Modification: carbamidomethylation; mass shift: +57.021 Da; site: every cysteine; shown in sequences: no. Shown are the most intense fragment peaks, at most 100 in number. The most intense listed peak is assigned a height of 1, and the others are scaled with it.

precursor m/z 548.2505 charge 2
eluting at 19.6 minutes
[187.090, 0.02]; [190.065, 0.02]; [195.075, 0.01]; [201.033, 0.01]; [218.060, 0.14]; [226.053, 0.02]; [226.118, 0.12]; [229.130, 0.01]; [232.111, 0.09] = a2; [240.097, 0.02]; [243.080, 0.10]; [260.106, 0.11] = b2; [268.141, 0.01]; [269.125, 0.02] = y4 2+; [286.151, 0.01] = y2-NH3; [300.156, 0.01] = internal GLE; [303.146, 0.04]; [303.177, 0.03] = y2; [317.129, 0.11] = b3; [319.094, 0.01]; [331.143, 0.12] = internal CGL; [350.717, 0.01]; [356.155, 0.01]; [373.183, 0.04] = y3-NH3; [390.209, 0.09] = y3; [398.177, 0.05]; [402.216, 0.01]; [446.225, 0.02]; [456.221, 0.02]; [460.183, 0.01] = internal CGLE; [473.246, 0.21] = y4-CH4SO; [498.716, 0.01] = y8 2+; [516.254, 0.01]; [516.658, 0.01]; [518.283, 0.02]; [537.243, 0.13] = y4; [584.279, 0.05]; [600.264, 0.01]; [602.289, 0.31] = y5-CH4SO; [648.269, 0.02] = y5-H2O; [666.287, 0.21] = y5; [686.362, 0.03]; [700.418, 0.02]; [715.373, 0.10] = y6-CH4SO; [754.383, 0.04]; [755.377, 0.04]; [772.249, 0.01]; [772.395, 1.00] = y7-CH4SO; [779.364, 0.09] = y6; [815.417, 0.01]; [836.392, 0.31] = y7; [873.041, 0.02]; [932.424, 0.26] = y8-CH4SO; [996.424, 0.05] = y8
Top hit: VCGLEM[Oxidation]SQR
Confidence: 0.99
Chemical formula: C42H74N14O16S2
Monoisotopic mass: 1094.4849 Da
Mass error: +1.4 ppm
Bonds covered: 7 of 8
Neutral mass: 1094.486 Da
Stretches of unproven order: Q8-R9

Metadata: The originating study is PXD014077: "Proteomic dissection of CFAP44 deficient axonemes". The sample comes from Leishmania mexicana MHOM/GT/2001/U1103. Conditions of this sample: strain: MHOM/GT/2001/U1103 Cas9 T7; material: flagellar skeletons (axonemes) of promastigotes; genotype: parental (Cas9 T7); extract: detergent- and salt-insoluble flagellar skeleton fraction. Digested with trypsin. Acquired on Q Exactive with HCD.